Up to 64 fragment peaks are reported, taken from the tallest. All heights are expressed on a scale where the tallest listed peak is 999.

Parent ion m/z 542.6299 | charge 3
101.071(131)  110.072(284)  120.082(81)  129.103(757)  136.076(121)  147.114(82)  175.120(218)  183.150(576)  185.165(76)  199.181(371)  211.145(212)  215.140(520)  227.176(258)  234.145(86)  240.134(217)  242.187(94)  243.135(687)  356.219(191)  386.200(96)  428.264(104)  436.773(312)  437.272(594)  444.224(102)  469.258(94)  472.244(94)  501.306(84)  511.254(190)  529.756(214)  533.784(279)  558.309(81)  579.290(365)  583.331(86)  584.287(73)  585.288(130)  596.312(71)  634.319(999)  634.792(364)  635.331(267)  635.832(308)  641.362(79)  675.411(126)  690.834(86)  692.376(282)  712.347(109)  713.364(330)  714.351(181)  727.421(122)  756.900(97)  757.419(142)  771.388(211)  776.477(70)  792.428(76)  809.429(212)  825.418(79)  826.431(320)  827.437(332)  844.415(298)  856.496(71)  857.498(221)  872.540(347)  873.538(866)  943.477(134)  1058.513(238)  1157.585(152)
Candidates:
1) IELLVDATHPYAQR, very high
PTMs: none | Calculated mass: 1624.8573 Da | Intensity explained: 29% | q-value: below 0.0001 | From protein: Cobalt-precorrin 6A reductase (SAMN02745219_00949, A0A1M6DKD1) | Position in protein: 64-77
Peak annotations:
- 175.120: y1
- 771.388: y6
- 386.200: y6++
- 943.477: y8
- 472.244: y8++
- 1058.513: y9
- 529.756: y9++
- 1157.585: y10
- 579.290: y10++
- 635.832: y11++
- 692.376: y12++
- 756.900: y13++
- 243.135: b2
- 356.219: b3
- 215.140: a2
- 101.071: immonium Q
- 110.072: immonium H
- 136.076: immonium Y

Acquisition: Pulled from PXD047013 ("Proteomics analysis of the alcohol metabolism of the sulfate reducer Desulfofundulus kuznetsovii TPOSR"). The sample was obtained from Desulfofundulus sp. TPOSR. The sample: strain: TPOSR (DSM 110707); genome: GCF_011393055.1; material: cells; treatment: lactate (20 mM) as electron donor; time: mid-exponential phase. Proteins were digested with trypsin. Data were collected with HCD fragmentation on Orbitrap Exploris 480.